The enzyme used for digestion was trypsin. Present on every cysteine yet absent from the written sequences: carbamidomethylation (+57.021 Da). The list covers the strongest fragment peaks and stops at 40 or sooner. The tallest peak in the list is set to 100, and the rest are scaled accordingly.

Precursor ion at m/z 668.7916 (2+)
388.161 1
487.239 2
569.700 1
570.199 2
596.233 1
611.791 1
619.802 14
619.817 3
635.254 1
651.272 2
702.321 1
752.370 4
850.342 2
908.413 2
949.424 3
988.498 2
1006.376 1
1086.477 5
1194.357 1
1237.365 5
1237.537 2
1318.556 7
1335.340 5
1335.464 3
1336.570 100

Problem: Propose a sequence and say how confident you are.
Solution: YSHVSQHS[Phospho]PSK (fairly high, 95%)

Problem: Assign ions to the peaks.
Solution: 388.161 -> b3 | 619.802 -> p-98(2+) | 635.254 -> y5 | 702.321 -> b6 | 752.370 -> y7-98 | 850.342 -> y7 | 908.413 -> b8-98 | 949.424 -> y8 | 988.498 -> y9-98 | 1006.376 -> b8 | 1086.477 -> y9 | 1336.570 -> p

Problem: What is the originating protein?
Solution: Protein RRP5 homolog (PDCD11, Q14690), residues 1353 to 1363.